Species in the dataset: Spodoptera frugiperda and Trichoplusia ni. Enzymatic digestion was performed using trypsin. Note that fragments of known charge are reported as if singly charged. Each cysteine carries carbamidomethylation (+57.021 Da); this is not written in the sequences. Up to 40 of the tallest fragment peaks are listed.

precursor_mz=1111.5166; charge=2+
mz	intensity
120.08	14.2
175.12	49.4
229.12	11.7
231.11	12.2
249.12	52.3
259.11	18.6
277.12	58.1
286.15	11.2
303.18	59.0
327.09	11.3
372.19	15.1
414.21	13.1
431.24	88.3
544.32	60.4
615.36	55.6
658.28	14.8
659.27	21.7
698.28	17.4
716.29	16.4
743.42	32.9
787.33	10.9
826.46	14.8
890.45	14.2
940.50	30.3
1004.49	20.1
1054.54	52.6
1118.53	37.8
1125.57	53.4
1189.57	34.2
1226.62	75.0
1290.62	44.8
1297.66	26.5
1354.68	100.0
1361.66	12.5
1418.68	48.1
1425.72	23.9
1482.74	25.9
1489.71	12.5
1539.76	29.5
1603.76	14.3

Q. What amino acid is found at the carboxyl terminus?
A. R, arginine.

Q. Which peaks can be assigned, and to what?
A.
175.12,y1
303.18,y2
431.24,y3
544.32,y4
615.36,y5
743.42,y6
890.45,y7
1004.49,y8
1118.53,y9
1189.57,y10
1290.62,y11
1361.66,y12
1418.68,y13
1489.71,y14
1603.76,y16
277.12,b2
286.15,y2-NH3
414.21,y3-NH3
940.50,y8-CH4SO
1054.54,y9-CH4SO
1125.57,y10-CH4SO
1226.62,y11-CH4SO
1297.66,y12-CH4SO
1354.68,y13-CH4SO
1425.72,y14-CH4SO
1482.74,y15-CH4SO
1539.76,y16-CH4SO
259.11,b2-H2O
372.19,b3-H2O
658.28,b6-H2O
659.27,b6-NH3
716.29,b7-NH3
787.33,b8-NH3
249.12,a2
229.12,int ID
120.08,F immonium

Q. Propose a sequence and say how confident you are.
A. EFIDNGGAGATANNM(+15.99)QALQQR
How sure: 0.99

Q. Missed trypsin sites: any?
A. No.